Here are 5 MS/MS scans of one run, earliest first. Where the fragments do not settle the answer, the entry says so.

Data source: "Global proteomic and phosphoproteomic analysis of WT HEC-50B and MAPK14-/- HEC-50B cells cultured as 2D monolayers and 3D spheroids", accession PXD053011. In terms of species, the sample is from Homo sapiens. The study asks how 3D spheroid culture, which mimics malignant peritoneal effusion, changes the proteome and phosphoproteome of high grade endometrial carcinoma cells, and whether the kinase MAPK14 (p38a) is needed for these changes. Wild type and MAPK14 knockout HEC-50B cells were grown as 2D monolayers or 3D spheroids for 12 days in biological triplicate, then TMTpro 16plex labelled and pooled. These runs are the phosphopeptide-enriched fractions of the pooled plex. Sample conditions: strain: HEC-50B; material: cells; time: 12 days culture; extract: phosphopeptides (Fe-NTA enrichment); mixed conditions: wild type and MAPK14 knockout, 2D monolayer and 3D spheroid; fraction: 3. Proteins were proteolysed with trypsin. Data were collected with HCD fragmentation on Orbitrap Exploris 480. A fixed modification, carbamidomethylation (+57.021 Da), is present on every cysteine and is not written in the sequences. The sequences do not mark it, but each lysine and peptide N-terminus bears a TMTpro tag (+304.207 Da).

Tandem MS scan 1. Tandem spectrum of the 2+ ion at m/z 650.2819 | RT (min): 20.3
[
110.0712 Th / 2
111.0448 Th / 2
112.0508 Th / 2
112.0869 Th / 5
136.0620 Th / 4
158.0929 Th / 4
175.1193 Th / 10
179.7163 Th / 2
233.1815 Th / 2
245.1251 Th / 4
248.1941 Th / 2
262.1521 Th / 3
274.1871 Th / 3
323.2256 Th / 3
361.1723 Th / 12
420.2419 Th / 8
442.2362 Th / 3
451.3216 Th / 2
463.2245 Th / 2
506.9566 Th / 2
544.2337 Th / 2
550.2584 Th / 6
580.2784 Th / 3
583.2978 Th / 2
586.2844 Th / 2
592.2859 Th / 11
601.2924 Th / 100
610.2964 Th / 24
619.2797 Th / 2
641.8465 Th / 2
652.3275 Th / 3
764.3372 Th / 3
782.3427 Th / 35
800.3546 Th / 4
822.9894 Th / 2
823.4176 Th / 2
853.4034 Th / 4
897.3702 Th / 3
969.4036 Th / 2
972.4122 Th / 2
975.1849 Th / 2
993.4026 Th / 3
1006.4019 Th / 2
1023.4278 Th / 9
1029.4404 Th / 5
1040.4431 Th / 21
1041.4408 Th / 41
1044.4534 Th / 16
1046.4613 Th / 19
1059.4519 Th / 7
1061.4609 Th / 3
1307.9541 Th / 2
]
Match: DYS(+79.97)SGGSSR
Confidence: 98%
Precursor mass error: +2.1 ppm
Matched intensity: 45%
Peak assignments:
[
110.0712 Th / 2 none
111.0448 Th / 2 none
112.0508 Th / 2 none
112.0869 Th / 5 R-17 immonium
136.0620 Th / 4 none
158.0929 Th / 4 y1-17
175.1193 Th / 10 y1
179.7163 Th / 2 none
233.1815 Th / 2 none
245.1251 Th / 4 y2-17
248.1941 Th / 2 none
262.1521 Th / 3 y2
274.1871 Th / 3 none
323.2256 Th / 3 none
361.1723 Th / 12 none
420.2419 Th / 8 b1
442.2362 Th / 3 none
451.3216 Th / 2 none
463.2245 Th / 2 y5
506.9566 Th / 2 none
544.2337 Th / 2 none
550.2584 Th / 6 y6
580.2784 Th / 3 none
583.2978 Th / 2 b2
586.2844 Th / 2 none
592.2859 Th / 11 none
601.2924 Th / 100 parent-98(2+)
610.2964 Th / 24 none
619.2797 Th / 2 y7-98
641.8465 Th / 2 none
652.3275 Th / 3 b3-98
764.3372 Th / 3 none
782.3427 Th / 35 y8-98
800.3546 Th / 4 none
822.9894 Th / 2 none
823.4176 Th / 2 none
853.4034 Th / 4 b6-98
897.3702 Th / 3 none
969.4036 Th / 2 none
972.4122 Th / 2 none
975.1849 Th / 2 none
993.4026 Th / 3 none
1006.4019 Th / 2 none
1023.4278 Th / 9 none
1029.4404 Th / 5 none
1040.4431 Th / 21 none
1041.4408 Th / 41 none
1044.4534 Th / 16 none
1046.4613 Th / 19 none
1059.4519 Th / 7 none
1061.4609 Th / 3 none
1307.9541 Th / 2 none
]

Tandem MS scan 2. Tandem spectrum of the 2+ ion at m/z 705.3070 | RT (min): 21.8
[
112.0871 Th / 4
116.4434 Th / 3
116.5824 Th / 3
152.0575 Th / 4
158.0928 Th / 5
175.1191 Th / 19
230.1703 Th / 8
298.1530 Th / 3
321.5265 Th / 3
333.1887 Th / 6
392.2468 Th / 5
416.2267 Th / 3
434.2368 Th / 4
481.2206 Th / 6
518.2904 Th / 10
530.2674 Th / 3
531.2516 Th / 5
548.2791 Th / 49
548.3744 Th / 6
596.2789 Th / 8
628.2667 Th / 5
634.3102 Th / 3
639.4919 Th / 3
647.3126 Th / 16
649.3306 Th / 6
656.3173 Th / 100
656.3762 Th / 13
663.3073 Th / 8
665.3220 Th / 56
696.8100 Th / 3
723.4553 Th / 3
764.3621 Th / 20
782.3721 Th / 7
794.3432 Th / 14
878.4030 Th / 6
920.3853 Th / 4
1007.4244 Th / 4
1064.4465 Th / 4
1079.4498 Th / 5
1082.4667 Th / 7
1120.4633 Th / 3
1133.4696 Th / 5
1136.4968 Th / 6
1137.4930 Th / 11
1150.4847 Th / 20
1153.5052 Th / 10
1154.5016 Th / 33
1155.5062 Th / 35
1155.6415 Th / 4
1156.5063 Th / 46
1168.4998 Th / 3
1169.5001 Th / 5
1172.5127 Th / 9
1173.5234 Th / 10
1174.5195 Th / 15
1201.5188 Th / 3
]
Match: SGS(+79.97)MDNTSAR
Confidence: 99%
Precursor mass error: +1.1 ppm
Matched intensity: 41%
Peak assignments:
[
112.0871 Th / 4 R-17 immonium
116.4434 Th / 3 none
116.5824 Th / 3 none
152.0575 Th / 4 none
158.0928 Th / 5 y1-17
175.1191 Th / 19 y1
230.1703 Th / 8 none
298.1530 Th / 3 none
321.5265 Th / 3 none
333.1887 Th / 6 y3
392.2468 Th / 5 b1
416.2267 Th / 3 y4-18
434.2368 Th / 4 y4
481.2206 Th / 6 none
518.2904 Th / 10 b3-98
530.2674 Th / 3 y5-18
531.2516 Th / 5 y5-17
548.2791 Th / 49 y5
548.3744 Th / 6 none
596.2789 Th / 8 none
628.2667 Th / 5 none
634.3102 Th / 3 none
639.4919 Th / 3 none
647.3126 Th / 16 none
649.3306 Th / 6 b4-98
656.3173 Th / 100 parent-98(2+)
656.3762 Th / 13 none
663.3073 Th / 8 y6
665.3220 Th / 56 none
696.8100 Th / 3 none
723.4553 Th / 3 none
764.3621 Th / 20 b5-98
782.3721 Th / 7 none
794.3432 Th / 14 y7
878.4030 Th / 6 b6-98
920.3853 Th / 4 y9-98
1007.4244 Th / 4 none
1064.4465 Th / 4 none
1079.4498 Th / 5 none
1082.4667 Th / 7 none
1120.4633 Th / 3 none
1133.4696 Th / 5 none
1136.4968 Th / 6 none
1137.4930 Th / 11 none
1150.4847 Th / 20 none
1153.5052 Th / 10 none
1154.5016 Th / 33 none
1155.5062 Th / 35 none
1155.6415 Th / 4 none
1156.5063 Th / 46 none
1168.4998 Th / 3 none
1169.5001 Th / 5 none
1172.5127 Th / 9 none
1173.5234 Th / 10 none
1174.5195 Th / 15 none
1201.5188 Th / 3 none
]

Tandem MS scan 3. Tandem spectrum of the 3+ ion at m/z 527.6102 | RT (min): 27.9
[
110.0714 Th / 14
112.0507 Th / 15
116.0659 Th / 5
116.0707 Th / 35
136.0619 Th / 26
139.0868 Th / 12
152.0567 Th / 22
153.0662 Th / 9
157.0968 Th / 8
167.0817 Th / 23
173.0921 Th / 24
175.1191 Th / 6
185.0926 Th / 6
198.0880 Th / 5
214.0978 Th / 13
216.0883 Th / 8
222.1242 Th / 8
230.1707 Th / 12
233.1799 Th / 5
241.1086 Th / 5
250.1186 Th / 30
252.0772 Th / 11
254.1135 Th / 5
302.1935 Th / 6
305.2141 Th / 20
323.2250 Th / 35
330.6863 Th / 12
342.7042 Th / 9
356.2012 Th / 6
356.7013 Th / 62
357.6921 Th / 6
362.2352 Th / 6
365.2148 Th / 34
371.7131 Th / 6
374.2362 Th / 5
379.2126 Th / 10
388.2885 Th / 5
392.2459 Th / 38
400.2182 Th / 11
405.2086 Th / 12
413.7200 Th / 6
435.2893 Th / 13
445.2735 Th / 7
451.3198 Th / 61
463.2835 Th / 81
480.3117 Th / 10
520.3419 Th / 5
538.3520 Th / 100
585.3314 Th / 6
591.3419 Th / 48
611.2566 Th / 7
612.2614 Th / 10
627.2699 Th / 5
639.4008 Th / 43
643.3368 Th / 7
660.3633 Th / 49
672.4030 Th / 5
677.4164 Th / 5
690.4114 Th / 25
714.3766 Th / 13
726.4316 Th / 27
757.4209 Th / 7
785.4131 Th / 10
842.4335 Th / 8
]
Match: SAQS(+79.97)PSTSK
Confidence: 99%
Precursor mass error: -1.0 ppm
Matched intensity: 47%
Peak assignments:
[
110.0714 Th / 14 none
112.0507 Th / 15 none
116.0659 Th / 5 none
116.0707 Th / 35 none
136.0619 Th / 26 none
139.0868 Th / 12 none
152.0567 Th / 22 none
153.0662 Th / 9 none
157.0968 Th / 8 PS-28 internal
167.0817 Th / 23 PS-18 internal
173.0921 Th / 24 none
175.1191 Th / 6 none
185.0926 Th / 6 PS internal
198.0880 Th / 5 none
214.0978 Th / 13 none
216.0883 Th / 8 none
222.1242 Th / 8 none
230.1707 Th / 12 none
233.1799 Th / 5 none
241.1086 Th / 5 none
250.1186 Th / 30 none
252.0772 Th / 11 none
254.1135 Th / 5 none
302.1935 Th / 6 none
305.2141 Th / 20 cleaved tag
323.2250 Th / 35 none
330.6863 Th / 12 none
342.7042 Th / 9 none
356.2012 Th / 6 none
356.7013 Th / 62 none
357.6921 Th / 6 none
362.2352 Th / 6 none
365.2148 Th / 34 none
371.7131 Th / 6 none
374.2362 Th / 5 none
379.2126 Th / 10 none
388.2885 Th / 5 none
392.2459 Th / 38 b1
400.2182 Th / 11 none
405.2086 Th / 12 none
413.7200 Th / 6 none
435.2893 Th / 13 a2
445.2735 Th / 7 b2-18
451.3198 Th / 61 y1
463.2835 Th / 81 b2
480.3117 Th / 10 none
520.3419 Th / 5 y2-18
538.3520 Th / 100 y2
585.3314 Th / 6 none
591.3419 Th / 48 b3
611.2566 Th / 7 none
612.2614 Th / 10 none
627.2699 Th / 5 none
639.4008 Th / 43 y3
643.3368 Th / 7 none
660.3633 Th / 49 b4-98
672.4030 Th / 5 none
677.4164 Th / 5 none
690.4114 Th / 25 none
714.3766 Th / 13 none
726.4316 Th / 27 y4
757.4209 Th / 7 b5-98
785.4131 Th / 10 none
842.4335 Th / 8 none
]

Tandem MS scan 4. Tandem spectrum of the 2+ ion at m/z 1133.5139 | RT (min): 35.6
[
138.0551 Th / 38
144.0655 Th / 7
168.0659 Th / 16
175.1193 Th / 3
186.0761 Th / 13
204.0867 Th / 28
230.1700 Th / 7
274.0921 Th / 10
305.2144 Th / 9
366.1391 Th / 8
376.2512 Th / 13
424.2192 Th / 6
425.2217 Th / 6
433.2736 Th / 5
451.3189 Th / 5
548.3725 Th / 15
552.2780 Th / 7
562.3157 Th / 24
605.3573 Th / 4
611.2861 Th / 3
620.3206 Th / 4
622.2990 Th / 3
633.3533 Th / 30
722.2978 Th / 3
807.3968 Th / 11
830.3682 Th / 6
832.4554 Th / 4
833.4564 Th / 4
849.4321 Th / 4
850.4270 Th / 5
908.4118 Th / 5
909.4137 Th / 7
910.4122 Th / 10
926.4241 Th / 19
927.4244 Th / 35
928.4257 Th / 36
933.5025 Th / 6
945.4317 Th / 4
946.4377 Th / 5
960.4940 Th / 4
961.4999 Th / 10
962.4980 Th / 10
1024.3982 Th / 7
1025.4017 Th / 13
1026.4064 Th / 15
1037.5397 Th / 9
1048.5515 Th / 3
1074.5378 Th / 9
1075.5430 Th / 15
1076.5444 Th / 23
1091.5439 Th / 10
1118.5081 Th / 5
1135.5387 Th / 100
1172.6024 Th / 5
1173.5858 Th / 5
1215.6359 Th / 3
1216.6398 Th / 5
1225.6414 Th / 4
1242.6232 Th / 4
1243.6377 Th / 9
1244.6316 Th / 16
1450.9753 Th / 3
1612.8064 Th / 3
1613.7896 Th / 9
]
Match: AGEAPTENPAPPTQQS(+79.97)SAE
Confidence: 40%
Next best: AGEAPTENPAPPTQQSS(+79.97)AE (35%); AGEAPTENPAPPT(+79.97)QQSSAE (10%)
These differ only in where the modification sits.
Peak assignments, assuming the first:
[
138.0551 Th / 38 none
144.0655 Th / 7 none
168.0659 Th / 16 none
175.1193 Th / 3 none
186.0761 Th / 13 none
204.0867 Th / 28 none
230.1700 Th / 7 none
274.0921 Th / 10 none
305.2144 Th / 9 cleaved tag
366.1391 Th / 8 none
376.2512 Th / 13 b1
424.2192 Th / 6 none
425.2217 Th / 6 none
433.2736 Th / 5 b2
451.3189 Th / 5 none
548.3725 Th / 15 none
552.2780 Th / 7 none
562.3157 Th / 24 b3
605.3573 Th / 4 a4
611.2861 Th / 3 none
620.3206 Th / 4 none
622.2990 Th / 3 none
633.3533 Th / 30 b4
722.2978 Th / 3 none
807.3968 Th / 11 none
830.3682 Th / 6 none
832.4554 Th / 4 none
833.4564 Th / 4 none
849.4321 Th / 4 none
850.4270 Th / 5 none
908.4118 Th / 5 none
909.4137 Th / 7 none
910.4122 Th / 10 none
926.4241 Th / 19 y9-98
927.4244 Th / 35 none
928.4257 Th / 36 none
933.5025 Th / 6 none
945.4317 Th / 4 none
946.4377 Th / 5 none
960.4940 Th / 4 b7
961.4999 Th / 10 none
962.4980 Th / 10 none
1024.3982 Th / 7 y9
1025.4017 Th / 13 none
1026.4064 Th / 15 none
1037.5397 Th / 9 none
1048.5515 Th / 3 none
1074.5378 Th / 9 b8
1075.5430 Th / 15 none
1076.5444 Th / 23 none
1091.5439 Th / 10 none
1118.5081 Th / 5 none
1135.5387 Th / 100 none
1172.6024 Th / 5 none
1173.5858 Th / 5 none
1215.6359 Th / 3 none
1216.6398 Th / 5 none
1225.6414 Th / 4 none
1242.6232 Th / 4 b10
1243.6377 Th / 9 none
1244.6316 Th / 16 none
1450.9753 Th / 3 none
1612.8064 Th / 3 none
1613.7896 Th / 9 none
]

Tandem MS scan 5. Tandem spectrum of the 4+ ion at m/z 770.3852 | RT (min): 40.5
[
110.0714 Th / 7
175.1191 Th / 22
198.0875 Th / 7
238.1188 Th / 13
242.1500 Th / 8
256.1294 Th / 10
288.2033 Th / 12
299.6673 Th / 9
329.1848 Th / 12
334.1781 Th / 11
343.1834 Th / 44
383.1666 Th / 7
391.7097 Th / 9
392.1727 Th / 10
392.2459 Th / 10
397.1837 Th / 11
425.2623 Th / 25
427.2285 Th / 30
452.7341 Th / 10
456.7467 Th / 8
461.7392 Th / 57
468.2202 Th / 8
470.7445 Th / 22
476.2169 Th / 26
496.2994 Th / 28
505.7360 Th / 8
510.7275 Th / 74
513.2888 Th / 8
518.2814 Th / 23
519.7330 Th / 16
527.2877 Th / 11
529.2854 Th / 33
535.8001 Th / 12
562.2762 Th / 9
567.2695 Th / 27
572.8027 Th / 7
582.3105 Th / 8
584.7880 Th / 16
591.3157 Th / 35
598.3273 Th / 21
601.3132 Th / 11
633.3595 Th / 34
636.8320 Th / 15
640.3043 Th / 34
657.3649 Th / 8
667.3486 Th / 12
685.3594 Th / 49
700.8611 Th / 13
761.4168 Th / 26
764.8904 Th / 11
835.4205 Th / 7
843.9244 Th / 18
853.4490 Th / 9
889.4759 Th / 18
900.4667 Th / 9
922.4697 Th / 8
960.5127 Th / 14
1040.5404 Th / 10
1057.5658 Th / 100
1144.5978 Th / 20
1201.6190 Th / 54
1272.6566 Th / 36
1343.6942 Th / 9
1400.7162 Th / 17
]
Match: SHS(+79.97)SPASLQLGTGAGAAGSPAQQHAHLR
Confidence: 60%
Next best: SHSS(+79.97)PASLQLGTGAGAAGSPAQQHAHLR (20%); S(+79.97)HSSPASLQLGTGAGAAGSPAQQHAHLR (15%)
These differ only in where the modification sits.
Peak assignments, assuming the first:
[
110.0714 Th / 7 H immonium
175.1191 Th / 22 y1
198.0875 Th / 7 none
238.1188 Th / 13 SPA-18 internal
242.1500 Th / 8 LQ internal
256.1294 Th / 10 SPA internal
288.2033 Th / 12 y2
299.6673 Th / 9 b3-98(2+)
329.1848 Th / 12 SLQ internal
334.1781 Th / 11 none
343.1834 Th / 44 b4-98(2+)
383.1666 Th / 7 b4-18(2+)
391.7097 Th / 9 b5-98(2+)
392.1727 Th / 10 b4(2+)
392.2459 Th / 10 b1
397.1837 Th / 11 none
425.2623 Th / 25 y3
427.2285 Th / 30 b6-98(2+)
452.7341 Th / 10 none
456.7467 Th / 8 none
461.7392 Th / 57 none
468.2202 Th / 8 none
470.7445 Th / 22 b7-98(2+)
476.2169 Th / 26 b6(2+)
496.2994 Th / 28 y4
505.7360 Th / 8 none
510.7275 Th / 74 b7-18(2+)
513.2888 Th / 8 none
518.2814 Th / 23 none
519.7330 Th / 16 b7(2+)
527.2877 Th / 11 b8-98(2+)
529.2854 Th / 33 y9(2+)
535.8001 Th / 12 none
562.2762 Th / 9 PAQQH internal
567.2695 Th / 27 b8-18(2+)
572.8027 Th / 7 y10(2+)
582.3105 Th / 8 none
584.7880 Th / 16 none
591.3157 Th / 35 b9-98(2+)
598.3273 Th / 21 b3-98
601.3132 Th / 11 y11(2+)
633.3595 Th / 34 y5
636.8320 Th / 15 y12(2+)
640.3043 Th / 34 b9(2+)
657.3649 Th / 8 none
667.3486 Th / 12 none
685.3594 Th / 49 b4-98
700.8611 Th / 13 y14(2+)
761.4168 Th / 26 y6
764.8904 Th / 11 y16(2+)
835.4205 Th / 7 none
843.9244 Th / 18 y18(2+)
853.4490 Th / 9 b6-98
889.4759 Th / 18 y7
900.4667 Th / 9 y19(2+)
922.4697 Th / 8 none
960.5127 Th / 14 y8
1040.5404 Th / 10 y9-17
1057.5658 Th / 100 y9
1144.5978 Th / 20 y10
1201.6190 Th / 54 y11
1272.6566 Th / 36 y12
1343.6942 Th / 9 y13
1400.7162 Th / 17 y14
]